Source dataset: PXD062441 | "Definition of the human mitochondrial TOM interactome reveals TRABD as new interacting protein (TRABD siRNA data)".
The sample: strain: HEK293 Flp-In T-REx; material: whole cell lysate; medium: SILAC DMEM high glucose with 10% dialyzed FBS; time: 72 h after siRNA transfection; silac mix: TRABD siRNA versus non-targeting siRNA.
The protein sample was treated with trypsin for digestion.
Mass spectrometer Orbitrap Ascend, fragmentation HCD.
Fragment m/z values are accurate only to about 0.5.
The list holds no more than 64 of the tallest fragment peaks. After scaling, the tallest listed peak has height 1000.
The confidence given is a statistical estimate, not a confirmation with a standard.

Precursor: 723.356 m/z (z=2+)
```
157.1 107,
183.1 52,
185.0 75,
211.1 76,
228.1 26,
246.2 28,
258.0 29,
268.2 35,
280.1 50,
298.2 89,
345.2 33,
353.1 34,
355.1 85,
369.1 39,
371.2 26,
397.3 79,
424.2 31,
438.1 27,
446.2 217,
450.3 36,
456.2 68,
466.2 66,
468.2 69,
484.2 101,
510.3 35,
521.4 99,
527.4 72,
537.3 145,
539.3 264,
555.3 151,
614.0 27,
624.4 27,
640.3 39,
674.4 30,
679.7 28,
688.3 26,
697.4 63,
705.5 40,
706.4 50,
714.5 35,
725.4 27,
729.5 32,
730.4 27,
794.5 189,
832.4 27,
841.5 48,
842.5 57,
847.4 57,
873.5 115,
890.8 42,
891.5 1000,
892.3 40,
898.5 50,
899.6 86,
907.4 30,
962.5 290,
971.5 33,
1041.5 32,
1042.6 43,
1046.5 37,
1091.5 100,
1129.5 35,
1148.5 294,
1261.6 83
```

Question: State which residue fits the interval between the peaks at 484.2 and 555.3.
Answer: The gap is 71.1, which matches alanine (A), residue mass 71.0.

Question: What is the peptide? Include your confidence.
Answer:
1) SPLGEAPPGTPPC(cam)R(+10), 0.99

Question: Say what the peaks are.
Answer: y8+ 891.5, y11+ 1148.5, y9+ 962.5, y4+ 539.3, y8++ 446.2, y7+ 794.5, b6+ 555.3, b6-H2O+ 537.3, y8-H2O+ 873.5, a2+ 157.1, b5+ 484.2, y10+ 1091.5, y4-H2O+ 521.4, b3+ 298.2, b4+ 355.1, y12+ or b13+ 1261.6, a6+ 527.4, a5+ 456.2, b5-H2O+ 466.2, y6+ 697.4, b3-H2O+ 280.1, y8+ isotope 892.3, y5+ 640.3, prec-H2O++ 714.5, y2+ 345.2, y3-H2O+ 424.2, b10+ 907.4

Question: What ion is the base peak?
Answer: Ion y8+ is the peak at m/z 891.5: the last 8 residues (PPGTPPCR), charge 1+.